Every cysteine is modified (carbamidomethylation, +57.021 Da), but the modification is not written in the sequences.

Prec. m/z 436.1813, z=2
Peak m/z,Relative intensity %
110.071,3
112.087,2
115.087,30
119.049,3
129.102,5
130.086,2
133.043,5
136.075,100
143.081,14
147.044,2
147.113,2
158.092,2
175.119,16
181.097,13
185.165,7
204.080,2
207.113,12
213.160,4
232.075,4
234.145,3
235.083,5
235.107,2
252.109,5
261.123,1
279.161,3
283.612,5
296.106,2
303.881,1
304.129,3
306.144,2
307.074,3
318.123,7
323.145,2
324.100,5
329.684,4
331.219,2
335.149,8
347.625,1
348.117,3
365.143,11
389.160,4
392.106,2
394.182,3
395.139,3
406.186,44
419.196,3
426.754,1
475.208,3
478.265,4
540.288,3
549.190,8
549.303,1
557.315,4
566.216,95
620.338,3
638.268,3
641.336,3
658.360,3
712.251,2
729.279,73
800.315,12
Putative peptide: AAYCACR
How sure: very high
Modifications: only the fixed ones; Formula: C34H54N12O11S2; Calculated monoisotopic mass: 870.3476 Da; Mass error: +0.5 ppm; Share of listed intensity explained: 81%; Bond coverage: 6 of 6; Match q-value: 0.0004; Protein's organism: Homo sapiens; Precursor neutral mass: 870.348 Da
Fragment ions: 136.075 is Y immonium, 566.216 is y4, 729.279 is y5, 406.186 is y3, 115.087 is a2, 175.119 is y1, 143.081 is b2, 800.315 is y6, 207.113 is int(AY-CO), 365.143 is y5(2+), 549.190 is y4-NH3, 335.149 is y2, 318.123 is y2-NH3, 283.612 is y4(2+), 324.100 is int(YC), 133.043 is C(cam) immonium, 232.075 is int(CA), 389.160 is y3-NH3, 395.139 is int(AYC), 296.106 is int(YC-CO), 712.251 is y5-NH3, 112.087 is R-NH3 immonium, 306.144 is b3, 235.107 is int(AY), 158.092 is y1-NH3, 204.080 is int(CA-CO), 392.106 is int(CAC)
Further peaks fit a co-eluting peptide: NHAAPFSK/2 at m/z 436.22, with 147.113 is y1, 234.145 is y2, 252.109 is b2, 323.145 is b3, 394.182 is b4, 478.265 is y4, 549.303 is y5, 620.338 is y6

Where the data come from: Sample from Homo sapiens. Recorded for this sample: material: right atrium biopsy; clinical group: mitral valve regurgitation; fraction: 11. Protein digestion was performed with trypsin. Which instrument and fragmentation? Q Exactive and HCD.